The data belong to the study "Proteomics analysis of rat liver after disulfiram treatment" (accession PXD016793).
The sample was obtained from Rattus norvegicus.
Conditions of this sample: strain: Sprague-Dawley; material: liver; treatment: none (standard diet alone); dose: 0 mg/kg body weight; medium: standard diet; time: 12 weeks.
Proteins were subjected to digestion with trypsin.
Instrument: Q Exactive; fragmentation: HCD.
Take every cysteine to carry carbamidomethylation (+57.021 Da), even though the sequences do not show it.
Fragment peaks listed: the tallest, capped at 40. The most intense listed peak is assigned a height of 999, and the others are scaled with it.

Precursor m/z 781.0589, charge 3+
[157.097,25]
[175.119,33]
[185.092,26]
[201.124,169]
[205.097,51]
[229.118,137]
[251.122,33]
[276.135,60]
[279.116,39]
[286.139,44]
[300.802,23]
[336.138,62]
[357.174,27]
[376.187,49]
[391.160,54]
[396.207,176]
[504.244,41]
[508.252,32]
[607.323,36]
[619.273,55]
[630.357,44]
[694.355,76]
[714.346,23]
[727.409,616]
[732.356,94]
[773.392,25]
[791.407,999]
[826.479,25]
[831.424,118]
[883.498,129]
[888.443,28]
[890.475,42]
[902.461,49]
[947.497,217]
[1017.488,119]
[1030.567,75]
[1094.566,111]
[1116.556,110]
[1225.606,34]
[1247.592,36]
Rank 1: DLFQDLVADVMFGVPSVM[Oxidation]VSR, probability 99%
Calculated monoisotopic mass: 2340.1494 Da
Precursor error: +2.3 ppm
Intensity explained: 99%
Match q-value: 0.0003
Residues the ladder does not order: D1-L2, M18-S20
Peak assignments: 157.097 int(GV); 175.119 y1; 185.092 int(PS); 201.124 a2; 205.097 int(FG); 229.118 b2; 251.122 int(MF-CO); 276.135 int(FQ); 279.116 int(MF); 286.139 int(VAD); 336.138 int(MFG); 357.174 int(QDL); 376.187 b3; 391.160 int(FQD); 396.207 y7^2; 504.244 b4; 508.252 y4; 607.323 y5; 619.273 b5; 630.357 y6-CH4SO; 694.355 y6; 714.346 b6-H2O; 727.409 y7-CH4SO; 732.356 b6; 773.392 y7-H2O; 791.407 y7; 826.479 y8-CH4SO; 831.424 b7; 883.498 y9-CH4SO; 890.475 y8; 902.461 b8; 947.497 y9; 1017.488 b9; 1030.567 y10-CH4SO; 1094.566 y10; 1116.556 b10; 1225.606 y11; 1247.592 b11